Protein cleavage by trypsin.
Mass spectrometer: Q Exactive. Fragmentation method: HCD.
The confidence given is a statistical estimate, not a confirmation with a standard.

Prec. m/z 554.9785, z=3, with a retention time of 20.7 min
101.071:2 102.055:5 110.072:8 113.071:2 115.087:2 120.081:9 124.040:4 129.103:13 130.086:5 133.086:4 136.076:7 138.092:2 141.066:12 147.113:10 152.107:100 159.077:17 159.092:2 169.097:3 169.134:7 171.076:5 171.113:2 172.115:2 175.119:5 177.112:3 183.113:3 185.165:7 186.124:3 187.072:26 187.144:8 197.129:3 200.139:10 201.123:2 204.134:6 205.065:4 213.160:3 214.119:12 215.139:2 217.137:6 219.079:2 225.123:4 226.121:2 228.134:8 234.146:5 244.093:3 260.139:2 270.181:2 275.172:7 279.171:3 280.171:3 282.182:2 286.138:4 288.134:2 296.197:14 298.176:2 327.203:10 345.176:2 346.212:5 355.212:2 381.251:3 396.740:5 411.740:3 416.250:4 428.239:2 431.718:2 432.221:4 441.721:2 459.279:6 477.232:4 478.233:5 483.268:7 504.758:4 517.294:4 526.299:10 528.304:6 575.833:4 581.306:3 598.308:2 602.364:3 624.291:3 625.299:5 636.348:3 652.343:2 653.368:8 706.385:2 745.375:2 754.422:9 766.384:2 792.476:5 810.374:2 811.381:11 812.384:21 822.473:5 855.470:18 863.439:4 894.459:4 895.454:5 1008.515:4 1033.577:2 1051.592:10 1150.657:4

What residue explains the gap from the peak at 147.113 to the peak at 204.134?
With a residue mass of 57.021, glycine (G) matches the gap of 57.021.

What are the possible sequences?
GEVNLVK(+68.03)TTGLHAAGK
Posterior probability: 99%

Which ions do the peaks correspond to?
- E immonium, 102.06
- H immonium, 110.07
- y1-H2O, 129.10
- y1-NH3, 130.09
- y3^2, 138.09
- y1, 147.11
- a2, 159.08
- y2-H2O, 186.12
- b2, 187.07
- y2, 204.13
- y3, 275.17
- b3, 286.14
- internal VNL, 327.20
- y4, 346.21
- y9^2, 428.24
- y5, 483.27
- y10-H2O^2, 517.29
- y10^2, 526.30
- y11^2, 575.83
- y7-NH3, 636.35
- y7, 653.37
- y8, 754.42
- y9, 855.47
- y10-H2O, 1033.58
- y10, 1051.59
- y11, 1150.66

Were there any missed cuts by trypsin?
Count: 0.

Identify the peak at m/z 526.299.
m/z 526.299 is identified as y10^2, representing the last 10 residues (KTTGLHAAGK), charge 2+.

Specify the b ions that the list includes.
b2 and b3.